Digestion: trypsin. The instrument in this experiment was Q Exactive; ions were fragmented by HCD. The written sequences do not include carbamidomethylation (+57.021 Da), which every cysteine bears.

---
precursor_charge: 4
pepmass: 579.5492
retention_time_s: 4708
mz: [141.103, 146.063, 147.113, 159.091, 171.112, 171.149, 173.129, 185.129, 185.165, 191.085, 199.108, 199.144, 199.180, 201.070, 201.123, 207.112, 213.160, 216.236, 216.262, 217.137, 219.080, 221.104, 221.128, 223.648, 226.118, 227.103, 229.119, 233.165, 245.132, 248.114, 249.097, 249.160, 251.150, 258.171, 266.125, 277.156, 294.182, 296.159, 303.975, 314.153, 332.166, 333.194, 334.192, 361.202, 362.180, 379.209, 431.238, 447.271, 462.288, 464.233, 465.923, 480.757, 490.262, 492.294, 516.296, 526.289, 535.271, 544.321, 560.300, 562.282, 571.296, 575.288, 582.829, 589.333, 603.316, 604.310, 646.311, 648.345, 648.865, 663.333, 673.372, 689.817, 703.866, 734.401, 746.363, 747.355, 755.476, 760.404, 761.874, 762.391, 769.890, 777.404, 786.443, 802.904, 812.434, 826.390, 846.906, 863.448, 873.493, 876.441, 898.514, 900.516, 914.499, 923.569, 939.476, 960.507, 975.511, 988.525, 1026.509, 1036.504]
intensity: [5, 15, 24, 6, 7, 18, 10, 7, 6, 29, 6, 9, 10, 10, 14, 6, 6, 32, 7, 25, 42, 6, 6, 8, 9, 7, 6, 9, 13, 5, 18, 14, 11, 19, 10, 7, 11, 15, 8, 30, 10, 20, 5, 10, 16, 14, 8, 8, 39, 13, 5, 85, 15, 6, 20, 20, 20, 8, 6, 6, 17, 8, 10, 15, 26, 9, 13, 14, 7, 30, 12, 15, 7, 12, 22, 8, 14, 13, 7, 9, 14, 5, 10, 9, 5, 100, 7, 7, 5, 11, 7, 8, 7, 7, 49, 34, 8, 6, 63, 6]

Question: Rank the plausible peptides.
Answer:
* QHLINGNNEMLHQIELHFK (99%)

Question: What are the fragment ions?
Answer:
147.113	y1
248.114	b2-H2O
249.097	b2-NH3
266.125	b2
277.156	y2-NH3
294.182	y2
361.202	b3-H2O
362.180	b3-NH3
379.209	b3
431.238	y3
492.294	b4
526.289	y8²⁺
544.321	y4
575.288	precursor-NH3⁴⁺
582.829	y9²⁺
648.345	y10²⁺
673.372	y5
703.866	y11-H2O²⁺
769.890	y12²⁺
777.404	b7
786.443	y6
846.906	y14-NH3²⁺
914.499	y7
Probable second peptide in the scan: MSIYQAMWK/2 at m/z 579.28, with b2 219.080, b3 332.166, y2 333.194, y3 464.233, y4 535.271, y5 663.333, y6 826.390, y7 939.476, y8 1026.509